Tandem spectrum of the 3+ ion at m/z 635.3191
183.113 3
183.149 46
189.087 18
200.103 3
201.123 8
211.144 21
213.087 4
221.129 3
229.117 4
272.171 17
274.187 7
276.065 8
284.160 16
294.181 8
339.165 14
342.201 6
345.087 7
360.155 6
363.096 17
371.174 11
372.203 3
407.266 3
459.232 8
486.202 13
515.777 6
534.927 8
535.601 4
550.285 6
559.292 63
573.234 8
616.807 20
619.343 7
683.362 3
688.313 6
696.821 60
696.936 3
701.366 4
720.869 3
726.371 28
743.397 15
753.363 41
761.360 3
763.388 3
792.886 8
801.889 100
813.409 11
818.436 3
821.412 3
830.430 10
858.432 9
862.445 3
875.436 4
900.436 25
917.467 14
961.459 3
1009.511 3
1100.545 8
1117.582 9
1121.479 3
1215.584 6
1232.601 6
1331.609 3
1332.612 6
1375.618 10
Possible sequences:
#1 TSLPLC[Carbamidomethyl]DSLSSPSMRPR - secure
Molecular formula: C78H134N24O27S2
Monoisotopic mass: 1902.9292 Da
Precursor mass error: +3.3 ppm
Intensity explained: 85%
Bond coverage: 11 of 16
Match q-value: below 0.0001
Source protein: Dynein heavy chain (LMXM_13_1650, E9API9)
Organism: Leishmania mexicana
Order not shown by the fragments: T1-S2, P12-R15, P16-R17
What each peak is: 183.113 -> int SL-H2O, 183.149 -> int LP-CO, 189.087 -> b2, 201.123 -> int SL, 211.144 -> int LP, 272.171 -> y2, 276.065 -> int C[Carbamidomethyl]D, 284.160 -> b3-H2O, 345.087 -> int C[Carbamidomethyl]DS-H2O, 363.096 -> int C[Carbamidomethyl]DS, 371.174 -> int PLC[Carbamidomethyl], 372.203 -> y6²⁺, 459.232 -> y8²⁺, 486.202 -> int PLC[Carbamidomethyl]D, 515.777 -> y9²⁺, 534.927 -> y14³⁺, 550.285 -> y10-H2O²⁺, 559.292 -> y10²⁺, 573.234 -> int PLC[Carbamidomethyl]DS, 616.807 -> y11²⁺, 688.313 -> y12-NH3²⁺, 696.821 -> y12²⁺, 726.371 -> y6-NH3, 743.397 -> y6, 753.363 -> y13²⁺, 792.886 -> y14-H2O²⁺, 801.889 -> y14²⁺, 813.409 -> y7-NH3, 830.430 -> y7, 858.432 -> y15²⁺, 900.436 -> y8-NH3, 917.467 -> y8, 1100.545 -> y10-NH3, 1117.582 -> y10, 1215.584 -> y11-NH3, 1232.601 -> y11, 1375.618 -> y12-NH3

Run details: Sample species: Leishmania mexicana MHOM/GT/2001/U1103. Experimental condition: strain: MHOM/GT/2001/U1103 Cas9 T7; material: flagellar skeletons (axonemes) of promastigotes; genotype: parental (Cas9 T7); extract: detergent- and salt-insoluble flagellar skeleton fraction. Digested with trypsin. Spectra were acquired by HCD fragmentation; the instrument was Q Exactive.